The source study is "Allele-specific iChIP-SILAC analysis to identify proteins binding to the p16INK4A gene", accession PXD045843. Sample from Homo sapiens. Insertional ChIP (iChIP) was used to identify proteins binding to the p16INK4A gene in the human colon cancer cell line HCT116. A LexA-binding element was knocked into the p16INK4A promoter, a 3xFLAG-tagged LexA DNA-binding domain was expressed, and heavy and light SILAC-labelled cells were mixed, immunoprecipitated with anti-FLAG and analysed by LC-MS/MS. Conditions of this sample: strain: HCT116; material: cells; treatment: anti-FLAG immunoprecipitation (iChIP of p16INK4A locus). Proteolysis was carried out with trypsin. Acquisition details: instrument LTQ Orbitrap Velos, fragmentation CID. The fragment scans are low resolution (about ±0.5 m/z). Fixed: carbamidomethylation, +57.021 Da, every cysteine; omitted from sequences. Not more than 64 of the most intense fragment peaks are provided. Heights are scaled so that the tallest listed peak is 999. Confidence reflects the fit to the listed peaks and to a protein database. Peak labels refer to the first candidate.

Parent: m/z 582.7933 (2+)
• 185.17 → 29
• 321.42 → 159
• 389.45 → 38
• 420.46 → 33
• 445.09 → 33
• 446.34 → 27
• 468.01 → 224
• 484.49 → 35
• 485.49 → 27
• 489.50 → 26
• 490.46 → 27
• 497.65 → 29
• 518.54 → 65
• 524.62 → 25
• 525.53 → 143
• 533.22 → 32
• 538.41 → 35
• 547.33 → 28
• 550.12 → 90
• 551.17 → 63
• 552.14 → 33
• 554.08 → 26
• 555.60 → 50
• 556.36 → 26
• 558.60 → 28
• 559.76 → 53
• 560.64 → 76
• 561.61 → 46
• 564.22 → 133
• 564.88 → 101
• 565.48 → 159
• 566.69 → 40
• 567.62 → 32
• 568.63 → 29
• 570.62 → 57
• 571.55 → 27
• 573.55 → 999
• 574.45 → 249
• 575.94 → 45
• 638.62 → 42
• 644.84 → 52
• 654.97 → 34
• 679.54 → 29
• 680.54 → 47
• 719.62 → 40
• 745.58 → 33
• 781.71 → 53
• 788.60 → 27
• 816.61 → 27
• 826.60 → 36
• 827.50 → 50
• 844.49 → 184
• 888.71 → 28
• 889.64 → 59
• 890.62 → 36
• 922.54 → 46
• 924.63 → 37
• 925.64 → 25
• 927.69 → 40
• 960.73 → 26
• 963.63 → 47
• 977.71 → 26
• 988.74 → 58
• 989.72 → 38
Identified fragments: y3 +PAK[+6.0201] 321.42 | y4 +V 420.46 | y7 +ADL 719.62 | y9 +DE 963.63 | b8 844.49 | b2-NH3 185.17 | b8-H2O 826.60 | b8-NH3 827.50 | p-H2O++ 573.55
Putative peptide: NSDEADLVPAK[+6.0201] [95%]
Modified residues: a heavy SILAC label on K11
Chemical formula: C42[13C]6H79N13O20
Mass error: -3.9 ppm
Matched intensity: 35%
Measured neutral mass: 1163.572 Da
Residues the ladder does not order: N1-S2, D3-E4, A5-L7, P9-K11